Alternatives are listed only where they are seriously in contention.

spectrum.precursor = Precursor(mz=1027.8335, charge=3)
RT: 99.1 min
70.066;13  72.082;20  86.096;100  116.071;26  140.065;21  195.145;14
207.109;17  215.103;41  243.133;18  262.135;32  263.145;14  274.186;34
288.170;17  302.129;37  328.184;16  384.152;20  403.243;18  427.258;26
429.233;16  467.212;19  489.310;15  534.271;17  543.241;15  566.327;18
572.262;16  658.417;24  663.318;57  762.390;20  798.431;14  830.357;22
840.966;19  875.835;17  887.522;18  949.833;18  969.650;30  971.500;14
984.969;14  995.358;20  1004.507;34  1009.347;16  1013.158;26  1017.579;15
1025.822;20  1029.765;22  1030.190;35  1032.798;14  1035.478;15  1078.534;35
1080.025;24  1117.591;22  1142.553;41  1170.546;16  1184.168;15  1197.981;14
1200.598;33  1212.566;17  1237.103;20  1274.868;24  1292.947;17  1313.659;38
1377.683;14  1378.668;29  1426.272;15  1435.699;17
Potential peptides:
#1 DVLEDILESEEEHIDWLETQLGLIDK [90%]
Precursor mass error: -9.4 ppm | Backbone bonds with an ion: 8 of 25 | Source protein: Bacterioferritin (bfr-II, Q88NX1) | Protein positions: 118-143 | Species: Pseudomonas putida | Stretches of unproven order: D1-V2, E4-D5, E8-E12, H13-E18, T19-Q20, L21-I24, D25-K26
Identified fragments:
86.096: immonium L/I
1142.553: y19(2+)
215.103: b2
262.135: y2
658.417: y6
72.082: immonium V
840.966: y14(2+)
887.522: y8
1212.566: b20(2+)
328.184: b3
572.262: b5
1377.683: y23(2+)
798.431: b7

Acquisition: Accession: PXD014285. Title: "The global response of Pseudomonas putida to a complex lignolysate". The sample derives from Pseudomonas putida KT2440. Experimental condition: strain: KT2440; material: cell pellet; time: 10 hours. enzyme=trypsin. MS used: 6550 iFunnel Q-TOF LC/MS.